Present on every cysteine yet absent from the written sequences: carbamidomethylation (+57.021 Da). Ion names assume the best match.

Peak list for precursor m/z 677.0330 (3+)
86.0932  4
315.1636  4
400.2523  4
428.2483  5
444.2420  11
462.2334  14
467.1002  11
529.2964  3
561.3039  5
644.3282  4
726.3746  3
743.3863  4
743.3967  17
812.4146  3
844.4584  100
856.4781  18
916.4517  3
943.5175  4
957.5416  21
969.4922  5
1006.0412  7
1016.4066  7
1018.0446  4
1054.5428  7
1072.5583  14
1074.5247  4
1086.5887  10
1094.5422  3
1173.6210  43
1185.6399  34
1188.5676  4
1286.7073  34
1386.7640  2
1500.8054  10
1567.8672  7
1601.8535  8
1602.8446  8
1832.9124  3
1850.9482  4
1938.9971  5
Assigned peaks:
* 462.2334 = y3 +WEK
* 561.3039 = y4 +V
* 844.4584 = y7 +PSV
* 957.5416 = y8 +L
* 1086.5887 = y9 +E
* 1173.6210 = y10 +S
* 1286.7073 = y11 +L
* 1500.8054 = y13 +DV
* 1601.8535 = y14 +T
* 315.1636 = b3 +ISN
* 428.2483 = b4 +I
* 529.2964 = b5 +T
* 644.3282 = b6 +D
* 743.3967 = b7 +V
* 856.4781 = b8 +L
* 943.5175 = b9 +S
* 1072.5583 = b10 +E
* 1185.6399 = b11 +L
* 1567.8672 = b15
* 726.3746 = b7-NH3
* 1054.5428 = b10-H2O
* 1602.8446 = y14 isotope
Potential peptides: {"ISNITDVLSELPSVVWEK": "firm, 99%"}
Modifications: none
Elemental formula: C92H149N21O30
Theoretical neutral mass: 2028.0779 Da
Precursor mass error: -0.4 ppm
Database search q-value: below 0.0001
Source protein: FeS assembly protein SufD (CPM_0642, A0A1N5TRT7)
Protein's organism: Cuniculiplasma divulgatum

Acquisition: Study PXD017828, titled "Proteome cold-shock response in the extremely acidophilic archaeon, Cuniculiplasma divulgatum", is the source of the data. Species sampled: Cuniculiplasma divulgatum. Conditions of this sample: strain: S5 (JCM 30642T); material: cells; medium: modified DSMZ medium 88. Cleaved with trypsin.